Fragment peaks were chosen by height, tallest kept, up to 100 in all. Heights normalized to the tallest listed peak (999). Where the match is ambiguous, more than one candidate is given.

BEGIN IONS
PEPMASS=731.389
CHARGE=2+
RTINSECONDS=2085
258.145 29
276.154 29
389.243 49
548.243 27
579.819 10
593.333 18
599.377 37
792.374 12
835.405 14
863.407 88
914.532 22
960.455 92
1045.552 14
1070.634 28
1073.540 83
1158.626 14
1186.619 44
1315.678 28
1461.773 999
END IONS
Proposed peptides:
1) FEDRPFAPIIEK (confidence 99%)
Cleavages seen: 9 of 11 | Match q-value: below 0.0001 | Protein: Multifunctional fatty acid oxidation complex subunit alpha FadJ (CCNA_00074, A0A0H3C4F3) | Protein's organism: Caulobacter vibrioides | Order not shown by the fragments: F1-E2, P5-F6
Peaks accounted for: 258.145 y2-H2O; 276.154 y2; 389.243 y3; 548.243 b4; 593.333 y10++; 599.377 y5; 792.374 b6; 835.405 a7; 863.407 b7; 914.532 y8; 960.455 b8; 1045.552 a9; 1070.634 y9; 1073.540 b9; 1158.626 a10; 1186.619 b10; 1315.678 b11; 1461.773 prec

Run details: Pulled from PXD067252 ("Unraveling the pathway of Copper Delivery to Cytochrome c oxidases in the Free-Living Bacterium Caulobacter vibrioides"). Source organism: Caulobacter vibrioides NA1000. The digesting enzyme was trypsin. Note that the instrument was timsTOF Pro.